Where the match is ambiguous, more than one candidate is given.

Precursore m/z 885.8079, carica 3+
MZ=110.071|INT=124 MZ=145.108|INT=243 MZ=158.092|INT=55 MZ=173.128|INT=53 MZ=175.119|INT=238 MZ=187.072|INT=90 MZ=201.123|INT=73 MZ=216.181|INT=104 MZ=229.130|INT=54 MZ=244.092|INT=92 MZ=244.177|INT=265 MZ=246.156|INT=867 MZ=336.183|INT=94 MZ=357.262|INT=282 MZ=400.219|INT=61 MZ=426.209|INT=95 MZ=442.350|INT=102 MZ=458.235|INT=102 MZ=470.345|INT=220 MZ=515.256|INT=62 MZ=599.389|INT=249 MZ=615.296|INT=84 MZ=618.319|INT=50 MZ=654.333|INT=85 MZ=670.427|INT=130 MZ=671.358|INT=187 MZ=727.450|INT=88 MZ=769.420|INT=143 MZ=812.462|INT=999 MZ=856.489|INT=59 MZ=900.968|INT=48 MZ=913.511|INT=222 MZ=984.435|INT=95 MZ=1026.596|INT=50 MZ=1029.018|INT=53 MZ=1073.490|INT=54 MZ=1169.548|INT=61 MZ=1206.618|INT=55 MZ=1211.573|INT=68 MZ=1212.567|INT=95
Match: (+144.10)-VLLEAGEGLVTVTPTTGSDGRPDAR (0.99)
PTMs: an iTRAQ 4-plex tag on the N-terminus; Chemical formula: C110[13C]3H191N32[15N]O40; Share of listed intensity explained: 72%; Cleavages seen: 14 of 24; From protein: Dipeptidyl peptidase 3 (Dpp3, Q99KK7); Residues: 578-602; Protein's organism: Mus musculus; Residues whose order the peaks leave open: V10-T13, P14-D19, G20-R21, P22-D23
Fragment matches:
175.119,y1
246.156,y2
458.235,y4
671.358,y6
336.183,y6^2+
615.296,y12^2+
1029.018,y21^2+
1206.618,y24^2+
244.177,b1
357.262,b2
470.345,b3
599.389,b4
670.427,b5
727.450,b6
856.489,b7
913.511,b8
1026.596,b9
158.092,y1-NH3
229.130,y2-NH3
654.333,y6-NH3
1211.573,y12-H2O
1212.567,y12-NH3
216.181,a1
442.350,a3
173.128,int VT-CO
187.072,int GE
201.123,int VT
244.092,int GEG
426.209,int DGRP
145.108,whole tag

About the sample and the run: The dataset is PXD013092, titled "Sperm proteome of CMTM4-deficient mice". The sample was prepared from Mus musculus. Recorded for this sample: material: sperm; itraq mix: Cmtm4 knockout and wild type. Proteins were proteolysed with trypsin. Measured on Q Exactive.